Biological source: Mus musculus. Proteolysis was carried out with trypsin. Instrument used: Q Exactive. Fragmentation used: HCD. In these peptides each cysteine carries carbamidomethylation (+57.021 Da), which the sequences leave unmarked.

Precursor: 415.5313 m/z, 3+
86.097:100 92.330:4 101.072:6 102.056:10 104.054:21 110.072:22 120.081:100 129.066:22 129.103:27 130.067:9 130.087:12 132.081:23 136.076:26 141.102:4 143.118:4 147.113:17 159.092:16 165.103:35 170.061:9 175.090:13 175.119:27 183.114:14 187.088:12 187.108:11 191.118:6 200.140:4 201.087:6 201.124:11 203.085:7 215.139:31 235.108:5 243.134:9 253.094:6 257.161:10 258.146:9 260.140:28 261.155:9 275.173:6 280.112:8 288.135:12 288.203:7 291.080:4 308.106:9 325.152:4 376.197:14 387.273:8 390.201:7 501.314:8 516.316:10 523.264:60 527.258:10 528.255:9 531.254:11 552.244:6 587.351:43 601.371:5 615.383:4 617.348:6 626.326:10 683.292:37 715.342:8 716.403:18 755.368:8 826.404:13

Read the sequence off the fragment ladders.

The precursor's neutral mass is 1243.572 Da, given m/z 415.5313 and charge 3+.

Take water plus a proton (19.018) as the start and read the y series from the C-terminus:
y1 147.113: +128.095 = K
y2 275.173: +128.060 = Q
y3 390.201: +115.028 = D
y4 527.258: +137.057 = H
y5 626.326: +99.068 = V
y6 755.368: +129.042 = E
y7 826.404: +71.036 = A
Mass difference, last y ion to MH+: 418.18 = a gap (residues unknown)

The steps fix <418.18>AEVHDQK, where a mass stands for residues that they leave open.

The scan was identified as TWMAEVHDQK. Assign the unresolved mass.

TWM accounts for the 418.18 gap (calc. 418.167).
The peptide's calculated mass is 1243.566 Da.

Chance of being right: 99%
Matched peaks: {"260.140": "a2", "129.103": "y1-H2O", "110.072": "imm. H", "104.054": "imm. M", "147.113": "y1", "159.092": "imm. W", "826.404": "y7", "187.088": "y3-NH3^2", "130.087": "y1-NH3", "288.135": "b2", "527.258": "y4", "257.161": "y2-H2O", "626.326": "y5", "102.056": "imm. E", "258.146": "y2-NH3", "755.368": "y6", "390.201": "y3", "101.072": "imm. Q", "275.173": "y2"}